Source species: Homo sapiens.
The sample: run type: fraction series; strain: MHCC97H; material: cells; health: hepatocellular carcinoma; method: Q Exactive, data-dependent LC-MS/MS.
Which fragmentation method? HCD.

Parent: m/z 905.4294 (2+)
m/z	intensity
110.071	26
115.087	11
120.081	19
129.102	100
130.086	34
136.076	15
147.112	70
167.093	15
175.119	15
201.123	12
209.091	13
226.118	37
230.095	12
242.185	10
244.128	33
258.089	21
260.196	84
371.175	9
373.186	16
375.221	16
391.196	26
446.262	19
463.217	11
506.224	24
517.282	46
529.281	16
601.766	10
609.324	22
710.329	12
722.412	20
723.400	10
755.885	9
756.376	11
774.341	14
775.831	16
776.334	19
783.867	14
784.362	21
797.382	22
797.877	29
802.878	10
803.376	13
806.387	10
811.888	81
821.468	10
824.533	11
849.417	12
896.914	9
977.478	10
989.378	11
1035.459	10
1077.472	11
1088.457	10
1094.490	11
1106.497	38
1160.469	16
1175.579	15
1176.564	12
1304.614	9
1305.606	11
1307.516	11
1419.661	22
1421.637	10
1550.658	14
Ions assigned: 110.071: Imm-H, 120.081: Imm-F, 129.102: y1-H2O, 130.086: y1-NH3, 136.076: Imm-Y, 147.112: y1, 226.118: b2-H2O, 242.185: y2-H2O, 244.128: b2, 260.196: y2, 373.186: b3-H2O, 375.221: y3, 391.196: b3, 446.262: y4, 463.217: int. LYAD, 506.224: b4, 609.324: y5, 710.329: y12²⁺, 722.412: y6, 775.831: b13²⁺, 776.334: b13²⁺ 13C, 783.867: y13²⁺, 821.468: y7, 896.914: p-NH3²⁺, 989.378: b8, 1088.457: b9, 1175.579: y10, 1304.614: y11, 1305.606: y11 13C, 1419.661: y12, 1550.658: b13
Plausible peptides: {"DKFN(deam)EC(cam)GHVLYADIK": "99%"}
Modifications: deamidation on N4 and carbamidomethylation on C6
Chemical formula: C80H120N20O26S
Calculated monoisotopic mass: 1808.8403 Da
Precursor error: +2.2 ppm
Backbone bonds with an ion: 11 of 14
Protein's organism: Homo sapiens
Precursor neutral mass: 1808.844 Da
Residues the ladder does not order: D1-K2, C6-H8